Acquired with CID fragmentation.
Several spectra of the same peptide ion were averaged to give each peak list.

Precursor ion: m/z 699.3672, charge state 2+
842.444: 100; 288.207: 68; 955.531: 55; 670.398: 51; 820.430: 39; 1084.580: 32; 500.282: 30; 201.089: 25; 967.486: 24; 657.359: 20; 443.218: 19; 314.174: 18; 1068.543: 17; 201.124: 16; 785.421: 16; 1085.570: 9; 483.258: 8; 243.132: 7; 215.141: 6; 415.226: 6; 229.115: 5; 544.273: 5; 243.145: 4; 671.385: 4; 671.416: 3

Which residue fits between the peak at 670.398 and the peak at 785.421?
The step is 115.023; aspartate (D) has residue mass 115.027 and matches it.

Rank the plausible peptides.
AEIELGDGLPDIR 99%

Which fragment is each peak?
y2 +IR (288.207), y4 +PD (500.282), y6 +GL (670.398), y7 +D (785.421), y8 +G (842.444), y9 +L (955.531), y10 +E (1084.580), b2 +AE (201.089), b3 +I (314.174), b4 +E (443.218), y4-NH3 (483.258), a4 (415.226), internal EI-CO (215.141), internal EI (243.132), y10 isotope (1085.570)

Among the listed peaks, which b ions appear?
b2, b3 and b4.

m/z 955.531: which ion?
The peak at m/z 955.531 is assigned to y9, which represents the last 9 residues (LGDGLPDIR), charge 1+.

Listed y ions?
y2, y4, y6, y7, y8, y9 and y10.

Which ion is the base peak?
At m/z 842.444 the ion is y8, which denotes the last 8 residues (GDGLPDIR), charge 1+.